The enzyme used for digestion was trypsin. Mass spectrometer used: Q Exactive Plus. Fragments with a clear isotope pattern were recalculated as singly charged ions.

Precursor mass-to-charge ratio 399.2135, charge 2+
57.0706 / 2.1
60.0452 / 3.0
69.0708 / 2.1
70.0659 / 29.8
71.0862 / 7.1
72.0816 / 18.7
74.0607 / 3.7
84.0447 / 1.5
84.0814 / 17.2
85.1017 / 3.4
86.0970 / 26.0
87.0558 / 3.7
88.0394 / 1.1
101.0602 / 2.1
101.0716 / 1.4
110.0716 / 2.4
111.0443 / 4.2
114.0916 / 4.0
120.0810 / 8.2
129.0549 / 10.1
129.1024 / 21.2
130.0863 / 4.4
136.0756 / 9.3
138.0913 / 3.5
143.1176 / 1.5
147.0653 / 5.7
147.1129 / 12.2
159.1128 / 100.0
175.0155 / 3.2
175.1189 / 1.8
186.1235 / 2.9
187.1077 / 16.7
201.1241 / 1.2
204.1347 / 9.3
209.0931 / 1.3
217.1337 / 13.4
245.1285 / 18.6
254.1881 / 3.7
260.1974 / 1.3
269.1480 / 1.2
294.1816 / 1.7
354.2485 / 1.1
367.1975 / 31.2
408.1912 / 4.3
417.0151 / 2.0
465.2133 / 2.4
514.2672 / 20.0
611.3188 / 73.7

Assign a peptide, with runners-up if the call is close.
SVPFYGK 99%

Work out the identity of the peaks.
159.1128 [a2], 611.3188 [y5], 367.1975 [y3], 70.0659 [immonium P], 129.1024 [y1-H2O], 514.2672 [y4], 72.0816 [immonium V], 245.1285 [internal-PF], 84.0814 [immonium K-NH3], 187.1077 [b2], 217.1337 [internal-PF-CO], 147.1129 [y1], 136.0756 [immonium Y], 204.1347 [y2], 120.0810 [immonium F], 130.0863 [y1-NH3], 408.1912 [internal-PFY], 60.0452 [a1], 186.1235 [y2-H2O], 465.2133 [internal-PFYG]

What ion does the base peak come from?
That peak, m/z 159.1128, is a2: the first 2 residues (SV), charge 1+, minus CO.

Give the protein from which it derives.
Peptidase S41 (BKM63_05905, A0A1J7BV11), residues 181 to 187; the same sequence is also encoded elsewhere (other genes: 1).

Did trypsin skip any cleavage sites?
No site was missed.